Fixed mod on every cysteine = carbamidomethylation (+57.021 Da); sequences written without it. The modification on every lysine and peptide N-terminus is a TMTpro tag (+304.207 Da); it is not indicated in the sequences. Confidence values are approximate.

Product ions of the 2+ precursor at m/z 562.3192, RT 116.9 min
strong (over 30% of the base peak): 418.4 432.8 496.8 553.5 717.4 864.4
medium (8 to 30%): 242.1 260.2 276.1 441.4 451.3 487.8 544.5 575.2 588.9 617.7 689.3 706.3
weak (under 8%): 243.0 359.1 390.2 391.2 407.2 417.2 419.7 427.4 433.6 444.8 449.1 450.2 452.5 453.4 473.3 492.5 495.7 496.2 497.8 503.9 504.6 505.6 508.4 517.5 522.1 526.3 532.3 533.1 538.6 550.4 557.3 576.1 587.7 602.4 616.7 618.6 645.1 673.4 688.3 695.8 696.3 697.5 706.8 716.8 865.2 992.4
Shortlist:
- LPSDFQL 99%
Mods: only the fixed ones
Intensity explained: 44%
Bond coverage: 5 of 6
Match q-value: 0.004
Fragment matches: 242.1 -> y2-H2O | 260.2 -> y2 | 407.2 -> y3 | 418.4 -> b1 | 553.5 -> precursor-H2O++ | 602.4 -> b3 | 688.3 -> y6-H2O | 689.3 -> y6-NH3 | 706.3 -> y6 | 717.4 -> b4 | 864.4 -> b5 | 992.4 -> b6

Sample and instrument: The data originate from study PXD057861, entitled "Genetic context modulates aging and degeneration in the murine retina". Origin (species): Mus musculus. Sample details: material: retina; mixed conditions: nine mouse strains at 4, 12 and 18 months, both sexes, plus pooled carrier channel. The protease here was trypsin. Peptides were fragmented with CID and the spectra were recorded on Orbitrap Eclipse. Fragment m/z values are accurate only to about 0.5.